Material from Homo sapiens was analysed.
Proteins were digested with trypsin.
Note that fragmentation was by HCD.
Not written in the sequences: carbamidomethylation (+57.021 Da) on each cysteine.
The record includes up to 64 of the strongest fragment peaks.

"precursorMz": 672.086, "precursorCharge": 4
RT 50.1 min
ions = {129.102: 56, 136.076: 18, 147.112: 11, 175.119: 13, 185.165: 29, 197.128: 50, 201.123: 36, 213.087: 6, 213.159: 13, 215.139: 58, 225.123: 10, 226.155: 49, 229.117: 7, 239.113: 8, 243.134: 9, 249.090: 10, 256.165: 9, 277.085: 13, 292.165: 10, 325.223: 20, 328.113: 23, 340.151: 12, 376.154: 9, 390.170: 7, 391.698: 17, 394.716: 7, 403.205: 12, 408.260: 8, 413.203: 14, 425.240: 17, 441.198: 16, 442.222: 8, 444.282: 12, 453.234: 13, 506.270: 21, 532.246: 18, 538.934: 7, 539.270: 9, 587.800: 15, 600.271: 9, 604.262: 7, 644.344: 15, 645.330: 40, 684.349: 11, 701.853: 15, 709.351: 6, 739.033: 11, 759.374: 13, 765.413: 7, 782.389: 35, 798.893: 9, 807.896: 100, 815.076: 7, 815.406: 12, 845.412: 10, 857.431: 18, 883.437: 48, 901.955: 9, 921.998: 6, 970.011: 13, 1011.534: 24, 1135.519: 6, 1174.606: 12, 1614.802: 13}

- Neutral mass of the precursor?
  Applying (m/z − 1.00728) × 4 yields 2684.315 Da.

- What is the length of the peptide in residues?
  Its length is 22 residues.

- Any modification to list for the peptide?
  Yes, namely oxidation on M5.

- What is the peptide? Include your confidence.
  ELDIM[Oxidation]EPKVPDDIYKTHLENNR (very high)

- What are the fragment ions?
  175.119 y1
403.205 y3
532.246 y4
645.330 y5
782.389 y6
391.698 y6^2
883.437 y7
442.222 y7^2
1011.534 y8
506.270 y8^2
1174.606 y9
587.800 y9^2
644.344 y10^2
701.853 y11^2
759.374 y12^2
1614.802 y13
807.896 y13^2
538.934 y13^3
857.431 y14^2
970.011 y16^2
739.033 y18^3
815.076 y20^3
243.134 b2
901.955 b15^2
798.893 y13-H2O^2
225.123 b2-H2O
340.151 b3-H2O
453.234 b4-H2O
600.271 b5-H2O
215.139 a2
197.128 int(VP)
201.123 int(LD-CO)
213.087 int(PD)
226.155 int(PK)
229.117 int(LD)
239.113 int(TH)
249.090 int(M[Oxidation]E-CO)
277.085 int(M[Oxidation]E)
292.165 int(YK)
325.223 int(PKV)
328.113 int(PDD)
376.154 int(DIM[Oxidation])
390.170 int(IM[Oxidation]E)
441.198 int(PDDI)
604.262 int(PDDIY)
136.076 imm(Y)
539.270 y13^3 M+1
815.406 y20^3 M+1

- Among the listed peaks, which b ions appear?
  b2 and b15.

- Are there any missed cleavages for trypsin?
  After K8 and K15; 2 in total.

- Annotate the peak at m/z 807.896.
  m/z 807.896: y13^2, the last 13 residues (PDDIYKTHLENNR), charge 2+.